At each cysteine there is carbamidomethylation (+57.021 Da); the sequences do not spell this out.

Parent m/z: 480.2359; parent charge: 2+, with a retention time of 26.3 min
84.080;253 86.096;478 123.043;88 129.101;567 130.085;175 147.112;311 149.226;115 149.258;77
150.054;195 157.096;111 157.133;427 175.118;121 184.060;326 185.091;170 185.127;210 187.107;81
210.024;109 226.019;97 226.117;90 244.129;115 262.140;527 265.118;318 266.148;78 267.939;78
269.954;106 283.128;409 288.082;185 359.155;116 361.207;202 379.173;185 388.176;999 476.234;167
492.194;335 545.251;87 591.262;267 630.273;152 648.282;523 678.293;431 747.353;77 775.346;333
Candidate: IAPSVKDDD [confident]
Modified residues: none | Formula: C40H66N10O17 | Error: -3.6 ppm | Cleavages seen: 4 of 8 | Neutral mass: 958.457 Da | Stretches of unproven order: I1-A2, K6-D9
Peaks accounted for:
mz,ion
492.194,y4
591.262,y5
678.293,y6
775.346,y7
388.176,y7^2
185.127,b2
379.173,y7-H2O^2
157.133,a2
359.155,internal KDD
84.080,imm. K-NH3
86.096,imm. L/I

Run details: This one is from Methanococcus maripaludis. Sample conditions: material: Strep-Tactin affinity-purified protein complexes. Proteins were digested with trypsin. The peptides were measured on Orbitrap Fusion Lumos.